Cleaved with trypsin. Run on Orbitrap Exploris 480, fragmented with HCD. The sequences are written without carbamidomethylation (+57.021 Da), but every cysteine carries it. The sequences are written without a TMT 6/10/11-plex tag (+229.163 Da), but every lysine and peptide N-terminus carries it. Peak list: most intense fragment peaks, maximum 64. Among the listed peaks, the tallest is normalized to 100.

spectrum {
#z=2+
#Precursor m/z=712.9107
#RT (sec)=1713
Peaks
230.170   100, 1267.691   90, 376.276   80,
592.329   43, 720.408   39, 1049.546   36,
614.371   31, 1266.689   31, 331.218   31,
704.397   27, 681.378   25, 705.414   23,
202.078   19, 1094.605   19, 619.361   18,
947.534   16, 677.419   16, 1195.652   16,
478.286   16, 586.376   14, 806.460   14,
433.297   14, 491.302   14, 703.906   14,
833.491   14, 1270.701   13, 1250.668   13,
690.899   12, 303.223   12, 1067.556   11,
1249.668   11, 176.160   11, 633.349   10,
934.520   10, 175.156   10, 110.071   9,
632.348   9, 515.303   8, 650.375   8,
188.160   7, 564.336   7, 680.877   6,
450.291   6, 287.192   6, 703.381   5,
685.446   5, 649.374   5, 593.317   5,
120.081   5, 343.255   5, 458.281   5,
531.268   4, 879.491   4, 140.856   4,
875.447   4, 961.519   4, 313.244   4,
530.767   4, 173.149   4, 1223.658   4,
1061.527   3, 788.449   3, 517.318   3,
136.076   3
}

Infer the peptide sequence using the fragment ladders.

With a charge of 2+, the precursor at m/z 712.9107 amounts to 1423.807 Da as a neutral molecule.

From the C-terminus, the y series, with water plus one proton (19.018) as its origin:
y1 376.276: +357.258 = K(+229.16)
y2 491.302: +115.026 = tentatively D
y3 619.361: +128.059 = Q
y4 720.408: +101.047 = T
y5 833.491: +113.083 = L/I
y6 947.534: +114.043 = N
y7 1094.605: +147.071 = F
Subtract the last y ion from the whole peptide (MH+): 330.21 = T with the terminal +229.16

Reading from the N-terminal end, the b series starts at a proton (1.007):
b1 331.218: +330.211 = T with the terminal +229.16
b2 478.286: +147.068 = F
b3 592.329: +114.043 = N
b4 705.414: +113.085 = L/I
b5 806.460: +101.046 = T
b6 934.520: +128.060 = Q
b7 1049.546: +115.026 = tentatively D
Last b -> MH+ - H2O (whole peptide): 357.26 = K(+229.16)

The steps fix TFNLTQ(115.026 Da)K, where a mass stands for residues that they leave open. Any L could be I.

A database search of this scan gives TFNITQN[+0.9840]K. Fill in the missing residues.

115.026 Da is N[+0.9840], whose residues add up to 115.027.
Total: 1423.808 Da calculated, 1423.807 Da from the precursor.

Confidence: firm
Identified fragments: 120.081: immonium F, 230.170: intact tag, 303.223: a(1), 331.218: b(1), 376.276: y(1), 450.291: a(2), 478.286: b(2), 491.302: y(2), 564.336: a(3), 592.329: b(3), 619.361: y(3), 677.419: a(4), 703.381: y(4)-NH3, 703.906: precursor-H2O^2, 704.397: precursor-NH3^2, 705.414: b(4), 720.408: y(4), 788.449: b(5)-H2O, 806.460: b(5), 833.491: y(5), 934.520: b(6), 947.534: y(6), 1049.546: b(7), 1094.605: y(7)